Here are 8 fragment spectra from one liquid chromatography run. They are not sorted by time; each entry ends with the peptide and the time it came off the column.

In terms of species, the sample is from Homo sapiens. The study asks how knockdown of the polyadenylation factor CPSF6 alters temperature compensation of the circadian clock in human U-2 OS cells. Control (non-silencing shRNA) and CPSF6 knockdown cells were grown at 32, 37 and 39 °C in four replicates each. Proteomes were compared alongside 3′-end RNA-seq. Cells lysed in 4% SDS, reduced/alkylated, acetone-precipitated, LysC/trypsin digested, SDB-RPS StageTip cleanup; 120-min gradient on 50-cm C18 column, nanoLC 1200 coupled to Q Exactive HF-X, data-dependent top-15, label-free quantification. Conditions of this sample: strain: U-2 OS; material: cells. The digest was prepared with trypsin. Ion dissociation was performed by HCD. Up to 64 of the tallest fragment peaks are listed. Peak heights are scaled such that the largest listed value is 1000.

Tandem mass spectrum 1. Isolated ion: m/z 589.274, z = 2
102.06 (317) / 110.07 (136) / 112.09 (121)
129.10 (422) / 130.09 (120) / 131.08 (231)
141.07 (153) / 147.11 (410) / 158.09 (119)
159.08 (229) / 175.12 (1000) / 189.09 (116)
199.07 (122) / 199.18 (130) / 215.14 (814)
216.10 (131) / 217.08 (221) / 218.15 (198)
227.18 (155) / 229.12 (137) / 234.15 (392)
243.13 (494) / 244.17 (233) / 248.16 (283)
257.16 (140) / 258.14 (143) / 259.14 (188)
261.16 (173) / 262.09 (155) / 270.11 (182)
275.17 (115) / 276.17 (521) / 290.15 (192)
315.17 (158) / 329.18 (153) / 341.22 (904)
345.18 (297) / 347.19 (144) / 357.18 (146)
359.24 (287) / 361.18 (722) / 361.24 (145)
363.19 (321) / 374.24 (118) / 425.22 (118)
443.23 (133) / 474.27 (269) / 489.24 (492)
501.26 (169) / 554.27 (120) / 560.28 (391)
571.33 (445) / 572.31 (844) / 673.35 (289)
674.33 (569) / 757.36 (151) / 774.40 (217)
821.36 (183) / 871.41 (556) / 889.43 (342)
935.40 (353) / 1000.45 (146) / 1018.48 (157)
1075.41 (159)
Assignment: LENM[Oxidation]NAQADR
Estimated confidence: near certain
Peak identities:
ion	m/z
y1	175.12
a2	215.14
y3	361.18
y6	674.33
y8-64	871.41
b2	243.13
y4	489.24
y5	560.28
y8	935.40
Imm-E	102.06
y2	290.15
y7	821.36
a3	329.18
y7-64	757.36
y9-64	1000.45
b3	357.18
Imm-R-17	112.09
y1-17	158.09
tR = 7.4 min

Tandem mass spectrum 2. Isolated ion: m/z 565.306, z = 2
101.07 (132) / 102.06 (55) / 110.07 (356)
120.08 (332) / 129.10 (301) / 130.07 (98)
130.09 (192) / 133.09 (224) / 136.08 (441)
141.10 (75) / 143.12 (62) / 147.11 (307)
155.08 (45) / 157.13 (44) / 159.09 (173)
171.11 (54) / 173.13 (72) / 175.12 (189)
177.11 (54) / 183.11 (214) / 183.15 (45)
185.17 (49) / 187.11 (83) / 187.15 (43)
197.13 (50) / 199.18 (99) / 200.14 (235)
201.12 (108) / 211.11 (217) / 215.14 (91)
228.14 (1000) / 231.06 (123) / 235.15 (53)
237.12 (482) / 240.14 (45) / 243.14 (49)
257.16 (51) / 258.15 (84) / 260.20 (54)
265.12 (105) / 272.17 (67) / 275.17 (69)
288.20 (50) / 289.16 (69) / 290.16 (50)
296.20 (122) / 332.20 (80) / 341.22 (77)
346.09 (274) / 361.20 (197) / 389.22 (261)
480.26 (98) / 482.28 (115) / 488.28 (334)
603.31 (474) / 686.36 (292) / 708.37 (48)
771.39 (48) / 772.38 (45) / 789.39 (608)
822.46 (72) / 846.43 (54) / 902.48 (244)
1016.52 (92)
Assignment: LNIWDVGGQK
Estimated confidence: near certain
Peak identities:
ion	m/z
b2	228.14
y7	789.39
y6	603.31
y5	488.28
y1	147.11
y1-18	129.10
y4	389.22
y8	902.48
a2	200.14
b2-17	211.11
y1-17	130.09
Imm-W	159.09
Imm-Q	101.07
y9	1016.52
y2-17	258.15
y3	332.20
b3	341.22
y2	275.17
y2-18	257.16
tR = 64.7 min

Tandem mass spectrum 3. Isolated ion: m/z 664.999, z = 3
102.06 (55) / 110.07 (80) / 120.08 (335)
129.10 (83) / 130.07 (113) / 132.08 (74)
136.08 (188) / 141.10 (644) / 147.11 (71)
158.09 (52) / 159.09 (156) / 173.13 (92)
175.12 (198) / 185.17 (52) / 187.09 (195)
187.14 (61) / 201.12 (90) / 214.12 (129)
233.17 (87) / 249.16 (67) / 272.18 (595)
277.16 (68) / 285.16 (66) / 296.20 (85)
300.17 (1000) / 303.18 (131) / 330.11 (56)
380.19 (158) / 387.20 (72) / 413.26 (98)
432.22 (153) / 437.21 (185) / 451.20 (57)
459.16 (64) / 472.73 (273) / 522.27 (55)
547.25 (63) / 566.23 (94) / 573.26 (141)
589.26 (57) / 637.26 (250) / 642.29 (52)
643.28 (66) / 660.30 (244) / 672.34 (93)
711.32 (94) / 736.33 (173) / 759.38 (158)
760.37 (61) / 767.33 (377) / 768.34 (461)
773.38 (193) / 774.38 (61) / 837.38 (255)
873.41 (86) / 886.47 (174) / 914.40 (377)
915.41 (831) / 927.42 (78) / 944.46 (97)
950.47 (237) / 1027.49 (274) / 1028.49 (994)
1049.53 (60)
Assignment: QM[Oxidation]AEIAVNAVLTVADM[Oxidation]ER
Estimated confidence: near certain
Peak identities:
ion	m/z
y7	837.38
y5	637.26
b6	660.30
y8	950.47
y1	175.12
y7-64	773.38
y8-64	886.47
y6	736.33
b7	759.38
y5-64	573.26
b9	944.46
y4	566.23
y6-64	672.34
b8	873.41
b9-17	927.42
y3-64	387.20
b6-17	643.28
b4-17	459.16
y9	1049.53
y3	451.20
b5	589.26
b3-17	330.11
Imm-E	102.06
b6-18	642.29
y1-17	158.09
Further peaks fit a co-eluting peptide: LWLFGYDEQR [z=2] - b2 300.17, y2 303.18, b3 413.26, y3 432.22, y4 547.25, y6 767.33, y7 914.40, y8 1027.49
tR = 86.6 min

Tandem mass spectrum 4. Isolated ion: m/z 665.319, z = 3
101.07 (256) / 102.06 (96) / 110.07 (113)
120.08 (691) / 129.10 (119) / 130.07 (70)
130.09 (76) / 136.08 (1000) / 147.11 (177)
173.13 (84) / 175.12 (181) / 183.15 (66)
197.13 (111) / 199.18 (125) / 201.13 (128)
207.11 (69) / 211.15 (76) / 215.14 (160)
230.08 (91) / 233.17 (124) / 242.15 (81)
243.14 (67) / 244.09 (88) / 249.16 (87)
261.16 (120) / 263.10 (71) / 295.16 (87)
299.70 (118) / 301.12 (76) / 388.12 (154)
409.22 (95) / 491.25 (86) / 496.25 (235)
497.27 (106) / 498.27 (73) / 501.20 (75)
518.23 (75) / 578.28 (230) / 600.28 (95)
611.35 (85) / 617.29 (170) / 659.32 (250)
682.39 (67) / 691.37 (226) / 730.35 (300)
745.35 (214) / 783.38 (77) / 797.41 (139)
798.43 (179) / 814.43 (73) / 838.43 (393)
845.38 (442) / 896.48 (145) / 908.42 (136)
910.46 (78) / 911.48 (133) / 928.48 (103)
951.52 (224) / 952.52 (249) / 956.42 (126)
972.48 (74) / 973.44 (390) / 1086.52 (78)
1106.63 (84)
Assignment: QEM[Oxidation]LVQYLQDAYSFSR
Estimated confidence: near certain
Peak identities:
ion	m/z
Imm-Y	136.08
Imm-F	120.08
y7	845.38
y8	973.44
y6	730.35
a1	101.07
y5	659.32
y4	496.25
b6	745.35
y1	175.12
b5	617.29
b3-17	388.12
b7	908.42
y8-17	956.42
Imm-E	102.06
y3	409.22
b5-17	600.28
int QD	244.09
int LQ	242.15
y9	1086.52
b4	518.23
b4-17	501.20
Further peaks fit a co-eluting peptide: QATTIIADNIIFLSDQTK [z=3] - y1 147.11, y4 491.25, y5 578.28, b8 814.43, y7 838.43, b9 928.48, y8 951.52
tR = 97.5 min

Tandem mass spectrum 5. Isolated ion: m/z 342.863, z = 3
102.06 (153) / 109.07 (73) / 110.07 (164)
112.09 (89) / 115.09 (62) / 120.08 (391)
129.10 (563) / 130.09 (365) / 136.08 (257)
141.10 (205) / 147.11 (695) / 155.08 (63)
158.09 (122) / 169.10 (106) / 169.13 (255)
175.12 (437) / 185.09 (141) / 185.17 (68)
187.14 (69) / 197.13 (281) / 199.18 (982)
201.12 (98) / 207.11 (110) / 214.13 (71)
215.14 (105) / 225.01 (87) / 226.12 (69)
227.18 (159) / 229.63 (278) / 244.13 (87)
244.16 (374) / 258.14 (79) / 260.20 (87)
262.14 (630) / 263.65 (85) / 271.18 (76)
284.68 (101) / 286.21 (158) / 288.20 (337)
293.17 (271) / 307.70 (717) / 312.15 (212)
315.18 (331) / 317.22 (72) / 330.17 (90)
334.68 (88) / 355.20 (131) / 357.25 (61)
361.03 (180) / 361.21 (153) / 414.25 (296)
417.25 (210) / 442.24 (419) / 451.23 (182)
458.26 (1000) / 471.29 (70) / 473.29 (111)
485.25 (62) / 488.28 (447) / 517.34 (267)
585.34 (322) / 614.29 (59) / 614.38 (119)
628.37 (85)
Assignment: RGEVPAELR
Estimated confidence: near certain
Peak identities:
ion	m/z
y4	488.28
y1	175.12
b4	442.24
y2	288.20
a3	315.18
y5	585.34
a4	414.25
y5^2	293.17
y3	417.25
Imm-E	102.06
y1-17	158.09
Imm-R-17	112.09
y2-17	271.18
b2	214.13
tR = 21.3 min

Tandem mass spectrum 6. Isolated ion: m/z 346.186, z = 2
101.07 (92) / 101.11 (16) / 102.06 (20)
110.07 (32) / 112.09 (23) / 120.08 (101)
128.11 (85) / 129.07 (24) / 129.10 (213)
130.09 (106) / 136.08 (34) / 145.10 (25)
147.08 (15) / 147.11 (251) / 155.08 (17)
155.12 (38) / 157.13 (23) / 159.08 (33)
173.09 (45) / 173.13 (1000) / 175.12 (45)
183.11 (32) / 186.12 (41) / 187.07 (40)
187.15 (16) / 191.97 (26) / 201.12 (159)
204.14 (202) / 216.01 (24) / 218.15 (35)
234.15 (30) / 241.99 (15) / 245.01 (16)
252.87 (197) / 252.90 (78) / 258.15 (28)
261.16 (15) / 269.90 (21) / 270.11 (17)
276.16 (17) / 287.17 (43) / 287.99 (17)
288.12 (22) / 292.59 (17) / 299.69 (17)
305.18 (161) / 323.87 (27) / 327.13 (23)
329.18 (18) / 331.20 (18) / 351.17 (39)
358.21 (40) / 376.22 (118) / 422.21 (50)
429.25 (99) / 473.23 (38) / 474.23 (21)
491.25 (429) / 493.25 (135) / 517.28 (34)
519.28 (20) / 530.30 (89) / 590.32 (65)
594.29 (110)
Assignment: TVDATGK
Estimated confidence: near certain
Peak identities:
ion	m/z
a2	173.13
y5	491.25
y1	147.11
y1-18	129.10
y2	204.14
y3	305.18
b2	201.12
y4	376.22
y1-17	130.09
y6	590.32
int AT	173.09
y3-18	287.17
y2-18	186.12
y4-18	358.21
int DA	187.07
y5-18	473.23
int TG	159.08
b2-18	183.11
int AT-28	145.10
int DAT	288.12
int DAT-18	270.11
int AT-18	155.08
Imm-K	101.11
Further peaks fit a co-eluting peptide: VTAAM[Oxidation]GK [z=2] - y3 351.17, y4 422.21, y5 493.25, y6 594.29
tR = 4.2 min

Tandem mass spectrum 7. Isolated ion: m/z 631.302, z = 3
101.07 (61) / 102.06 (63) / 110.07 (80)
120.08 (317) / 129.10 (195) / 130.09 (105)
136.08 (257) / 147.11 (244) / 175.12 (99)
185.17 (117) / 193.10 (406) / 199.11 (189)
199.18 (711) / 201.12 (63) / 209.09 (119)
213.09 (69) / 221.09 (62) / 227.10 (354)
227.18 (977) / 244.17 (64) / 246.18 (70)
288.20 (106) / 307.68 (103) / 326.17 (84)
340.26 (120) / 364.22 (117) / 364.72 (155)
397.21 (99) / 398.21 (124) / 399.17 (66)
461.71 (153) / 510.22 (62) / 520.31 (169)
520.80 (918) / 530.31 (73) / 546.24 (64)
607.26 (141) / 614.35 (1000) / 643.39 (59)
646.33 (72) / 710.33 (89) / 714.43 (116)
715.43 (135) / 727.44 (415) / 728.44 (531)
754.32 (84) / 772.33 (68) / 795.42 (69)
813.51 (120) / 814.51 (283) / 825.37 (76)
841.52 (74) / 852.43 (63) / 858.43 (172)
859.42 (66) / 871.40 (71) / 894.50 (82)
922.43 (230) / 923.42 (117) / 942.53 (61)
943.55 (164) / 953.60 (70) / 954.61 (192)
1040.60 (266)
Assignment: EPPPGM[Oxidation]FVVPDTVDM[Oxidation]TK
Estimated confidence: near certain
Peak identities:
ion	m/z
b2	227.10
Imm-F	120.08
y1	147.11
y8	922.43
y1-18	129.10
a2	199.11
y8-64	858.43
y8^2	461.71
b6-18	607.26
b2-18	209.09
y1-17	130.09
y6	710.33
b7-18	754.32
y7	825.37
b8	871.40
b7	772.33
a1	102.06
y4	510.22
tR = 62.8 min

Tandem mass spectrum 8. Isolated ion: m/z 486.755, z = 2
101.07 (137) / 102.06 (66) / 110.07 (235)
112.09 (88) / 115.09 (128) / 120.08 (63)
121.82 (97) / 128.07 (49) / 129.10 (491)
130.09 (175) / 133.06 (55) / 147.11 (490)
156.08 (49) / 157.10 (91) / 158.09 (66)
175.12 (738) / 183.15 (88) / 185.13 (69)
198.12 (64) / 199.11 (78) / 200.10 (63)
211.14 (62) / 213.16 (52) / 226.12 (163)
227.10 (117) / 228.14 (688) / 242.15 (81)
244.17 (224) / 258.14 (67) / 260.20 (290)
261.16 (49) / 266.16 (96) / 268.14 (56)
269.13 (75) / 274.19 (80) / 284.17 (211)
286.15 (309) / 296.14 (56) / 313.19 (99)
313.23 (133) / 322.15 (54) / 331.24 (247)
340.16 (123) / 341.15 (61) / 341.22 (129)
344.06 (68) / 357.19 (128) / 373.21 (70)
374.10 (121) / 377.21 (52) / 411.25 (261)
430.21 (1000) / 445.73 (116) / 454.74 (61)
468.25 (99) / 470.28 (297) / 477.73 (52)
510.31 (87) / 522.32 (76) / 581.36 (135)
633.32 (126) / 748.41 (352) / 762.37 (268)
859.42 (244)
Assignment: LPEQQTEK
Estimated confidence: near certain
Peak identities:
ion	m/z
y7^2	430.21
y1-18	129.10
y1	147.11
y6	762.37
y7	859.42
y1-17	130.09
Imm-Q	101.07
y5	633.32
b4	468.25
a2	183.15
y2-18	258.14
Imm-E	102.06
b2	211.14
y3	377.21
tR = 9.8 min